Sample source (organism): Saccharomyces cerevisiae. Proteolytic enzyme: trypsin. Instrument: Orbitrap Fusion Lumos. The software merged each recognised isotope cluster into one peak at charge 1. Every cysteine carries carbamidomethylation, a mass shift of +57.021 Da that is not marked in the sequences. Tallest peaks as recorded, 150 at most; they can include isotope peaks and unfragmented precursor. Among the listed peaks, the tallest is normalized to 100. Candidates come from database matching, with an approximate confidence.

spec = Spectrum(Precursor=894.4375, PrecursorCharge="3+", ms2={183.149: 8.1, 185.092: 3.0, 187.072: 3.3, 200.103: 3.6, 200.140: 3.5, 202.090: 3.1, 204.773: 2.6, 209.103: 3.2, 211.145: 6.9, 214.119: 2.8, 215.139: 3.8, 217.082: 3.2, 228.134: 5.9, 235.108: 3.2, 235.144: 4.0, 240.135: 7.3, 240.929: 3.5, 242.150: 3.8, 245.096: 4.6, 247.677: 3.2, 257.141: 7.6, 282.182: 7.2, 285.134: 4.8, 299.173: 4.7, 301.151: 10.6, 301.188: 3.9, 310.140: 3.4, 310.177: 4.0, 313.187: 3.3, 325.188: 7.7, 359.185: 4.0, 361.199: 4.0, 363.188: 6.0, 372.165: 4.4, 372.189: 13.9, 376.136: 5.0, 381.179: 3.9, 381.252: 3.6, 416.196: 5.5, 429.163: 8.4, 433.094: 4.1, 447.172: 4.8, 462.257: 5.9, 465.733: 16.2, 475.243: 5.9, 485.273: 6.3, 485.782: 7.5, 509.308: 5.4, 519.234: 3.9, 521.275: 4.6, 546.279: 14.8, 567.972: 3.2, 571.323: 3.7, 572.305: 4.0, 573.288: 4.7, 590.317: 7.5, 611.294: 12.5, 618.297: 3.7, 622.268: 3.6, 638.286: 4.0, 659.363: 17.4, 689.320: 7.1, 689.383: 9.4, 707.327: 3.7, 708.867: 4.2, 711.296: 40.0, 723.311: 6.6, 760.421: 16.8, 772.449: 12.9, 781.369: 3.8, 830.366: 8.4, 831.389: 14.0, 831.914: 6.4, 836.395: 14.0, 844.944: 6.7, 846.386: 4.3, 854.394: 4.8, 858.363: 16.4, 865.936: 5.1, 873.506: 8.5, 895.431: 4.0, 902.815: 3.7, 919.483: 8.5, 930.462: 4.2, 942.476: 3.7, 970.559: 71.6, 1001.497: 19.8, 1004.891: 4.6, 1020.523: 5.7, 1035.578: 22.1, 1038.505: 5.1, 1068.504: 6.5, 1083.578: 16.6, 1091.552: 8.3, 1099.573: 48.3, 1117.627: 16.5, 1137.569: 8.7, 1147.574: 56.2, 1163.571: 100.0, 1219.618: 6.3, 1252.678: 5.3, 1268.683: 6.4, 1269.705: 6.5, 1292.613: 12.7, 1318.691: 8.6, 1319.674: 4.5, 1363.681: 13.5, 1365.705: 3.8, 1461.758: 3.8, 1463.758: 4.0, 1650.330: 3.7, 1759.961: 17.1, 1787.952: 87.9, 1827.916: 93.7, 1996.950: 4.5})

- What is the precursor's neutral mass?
  With 1.00728 as the proton mass, (m/z − 1.00728) × 3 = 2680.291 Da.

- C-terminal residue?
  Residue: lysine (K).

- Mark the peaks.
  [(363.188, "y3 +SEK"), (462.257, "y4 +V"), (590.317, "y5 +Q"), (689.383, "y6 +V"), (760.421, "y7 +A"), (873.506, "y8 +I"), (970.559, "y9 +P"), (485.782, "y9^2+"), (1117.627, "y10 +F"), (865.936, "y16^2+"), (1827.916, "y17 +P"), (447.172, "b4"), (707.327, "b6 +IF"), (854.394, "b7 +F"), (572.305, "y5-18"), (573.288, "y5-17"), (429.163, "b4-18"), (689.320, "b6-18"), (282.182, "internal PIA"), (299.173, "internal AVQ"), (310.140, "internal PPD"), (381.179, "internal PPDA"), (381.252, "internal PIAV"), (509.308, "internal PIAVQ")]

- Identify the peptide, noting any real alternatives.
    ETTDIFFPPDATNDFPIAVQVSEK (0.99)

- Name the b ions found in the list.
  b4, b6 and b7.